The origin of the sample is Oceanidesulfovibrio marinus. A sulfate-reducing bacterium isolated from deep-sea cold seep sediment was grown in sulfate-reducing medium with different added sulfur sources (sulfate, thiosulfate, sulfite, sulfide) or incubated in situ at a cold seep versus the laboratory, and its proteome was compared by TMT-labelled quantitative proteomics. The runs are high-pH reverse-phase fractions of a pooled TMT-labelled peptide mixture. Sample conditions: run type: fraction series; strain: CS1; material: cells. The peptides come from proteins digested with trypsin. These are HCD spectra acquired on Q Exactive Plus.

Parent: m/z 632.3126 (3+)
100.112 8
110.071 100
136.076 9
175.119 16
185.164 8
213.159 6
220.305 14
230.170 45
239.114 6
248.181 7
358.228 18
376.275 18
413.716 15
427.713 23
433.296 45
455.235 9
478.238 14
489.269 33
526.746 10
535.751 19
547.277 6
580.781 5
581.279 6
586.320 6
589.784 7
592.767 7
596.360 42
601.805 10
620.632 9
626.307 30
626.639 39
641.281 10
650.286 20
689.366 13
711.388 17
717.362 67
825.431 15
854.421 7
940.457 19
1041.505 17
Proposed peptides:
  (tmt)-QMPMHTDNDYGK(tmt) (prob. 99%)
Precursor error: +2.1 ppm
Share of listed intensity explained: 86%
Bond coverage: 11 of 11
Observed mass: 1893.916 Da
Cleavage: one end was not made by the enzyme
Order taken from the database: none
Peak assignments:
| m/z | ion |
|---|---|
| 376.275 | y1 |
| 433.296 | y2 |
| 596.360 | y3 |
| 711.388 | y4 |
| 825.431 | y5 |
| 940.457 | y6 |
| 1041.505 | y7 |
| 589.784 | y8²⁺ |
| 358.228 | b1 |
| 489.269 | b2 |
| 586.320 | b3 |
| 717.362 | b4 |
| 854.421 | b5 |
| 427.713 | b5²⁺ |
| 478.238 | b6²⁺ |
| 535.751 | b7²⁺ |
| 592.767 | b8²⁺ |
| 650.286 | b9²⁺ |
| 580.781 | y8-H2O²⁺ |
| 526.746 | b7-H2O²⁺ |
| 641.281 | b9-H2O²⁺ |
| 689.366 | a4 |
| 626.307 | prec-H2O³⁺ |
| 626.639 | prec-NH3³⁺ |
| 239.114 | int HT |
| 110.071 | imm H |
| 136.076 | imm Y |
| 230.170 | intact tag |
| 581.279 | y8-H2O²⁺+i |